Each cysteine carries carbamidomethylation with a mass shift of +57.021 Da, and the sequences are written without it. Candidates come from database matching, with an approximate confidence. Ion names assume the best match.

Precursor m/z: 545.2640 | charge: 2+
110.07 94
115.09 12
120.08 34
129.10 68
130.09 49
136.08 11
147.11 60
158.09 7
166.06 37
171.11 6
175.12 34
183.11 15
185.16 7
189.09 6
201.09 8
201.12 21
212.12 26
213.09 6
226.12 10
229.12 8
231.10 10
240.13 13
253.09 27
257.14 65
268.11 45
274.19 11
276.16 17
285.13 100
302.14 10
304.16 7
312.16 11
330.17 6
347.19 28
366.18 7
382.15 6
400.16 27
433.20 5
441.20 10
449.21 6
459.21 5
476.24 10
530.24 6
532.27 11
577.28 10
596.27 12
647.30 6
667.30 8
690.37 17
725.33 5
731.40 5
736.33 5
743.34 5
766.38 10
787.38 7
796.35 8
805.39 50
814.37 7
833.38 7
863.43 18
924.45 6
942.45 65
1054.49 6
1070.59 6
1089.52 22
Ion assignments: 147.11 -> y1 | 276.16 -> y2 | 347.19 -> y3 | 476.24 -> y4 | 577.28 -> y5 | 690.37 -> y6 | 805.39 -> y7 | 942.45 -> y8 | 285.13 -> b2 | 400.16 -> b3 | 743.34 -> b6 | 814.37 -> b7 | 129.10 -> y1-H2O | 130.09 -> y1-NH3 | 330.17 -> y3-NH3 | 459.21 -> y4-NH3 | 787.38 -> y7-H2O | 924.45 -> y8-H2O | 382.15 -> b3-H2O | 725.33 -> b6-H2O | 257.14 -> a2 | 1089.52 -> precursor | 201.09 -> internal EA | 201.12 -> internal DL-CO | 213.09 -> internal TE-H2O | 229.12 -> internal DL | 231.10 -> internal TE | 253.09 -> internal HD | 302.14 -> internal TEA | 366.18 -> internal HDL | 110.07 -> immonium H | 120.08 -> immonium F
Top hit: FHDLTEAEK (near certain)
Elemental formula: C48H72N12O17
Monoisotopic mass: 1088.5138 Da
Precursor mass error: -0.4 ppm
Precursor neutral mass: 1088.513 Da
Residues the ladder does not order: none

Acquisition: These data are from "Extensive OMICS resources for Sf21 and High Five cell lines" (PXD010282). The study covers Spodoptera frugiperda and Trichoplusia ni. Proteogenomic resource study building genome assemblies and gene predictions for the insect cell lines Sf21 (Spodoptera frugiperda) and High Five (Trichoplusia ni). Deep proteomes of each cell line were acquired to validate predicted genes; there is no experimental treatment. The sample: strain: Sf21; material: cells; extract: tryptic peptides, high pH reversed-phase prefractionated; method: MaxQuant Andromeda peak list, HCD FTMS. Protease: trypsin. Fragment peaks have been charge-reduced to 1+ wherever their charge could be determined.